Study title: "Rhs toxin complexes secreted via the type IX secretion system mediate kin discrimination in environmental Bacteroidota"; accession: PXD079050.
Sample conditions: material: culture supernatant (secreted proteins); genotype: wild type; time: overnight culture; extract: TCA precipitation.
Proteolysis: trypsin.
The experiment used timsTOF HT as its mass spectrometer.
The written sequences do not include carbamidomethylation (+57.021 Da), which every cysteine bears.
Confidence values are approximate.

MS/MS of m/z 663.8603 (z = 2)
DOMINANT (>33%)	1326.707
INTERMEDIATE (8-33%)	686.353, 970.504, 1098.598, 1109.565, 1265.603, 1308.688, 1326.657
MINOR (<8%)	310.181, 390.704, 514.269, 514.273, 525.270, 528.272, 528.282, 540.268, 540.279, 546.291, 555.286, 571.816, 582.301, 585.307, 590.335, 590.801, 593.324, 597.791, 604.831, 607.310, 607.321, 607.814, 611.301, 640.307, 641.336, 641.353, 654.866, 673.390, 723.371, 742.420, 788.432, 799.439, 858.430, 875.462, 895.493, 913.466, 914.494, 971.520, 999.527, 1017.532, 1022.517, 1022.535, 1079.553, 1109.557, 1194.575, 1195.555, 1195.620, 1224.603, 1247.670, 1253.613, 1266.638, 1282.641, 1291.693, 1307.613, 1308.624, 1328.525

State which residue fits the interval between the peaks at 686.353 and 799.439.
With a residue mass of 113.084, leucine or isoleucine (L/I) matches the gap of 113.086.

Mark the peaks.
ion	m/z
y2	310.18
y4	514.27
b5	528.28
b11-NH3^2	582.30
y5	585.31
b11^2	590.80
y11^2	607.31
y11^2+i	607.81
b6	641.35
y6	686.35
b7	742.42
y7	799.44
y8	913.47
y9	970.50
b10-H2O	999.53
b10	1017.53
y10	1098.60
y11-H2O	1195.62
prec	1326.71

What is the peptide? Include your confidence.
LDKGNITAGFYK, 0.99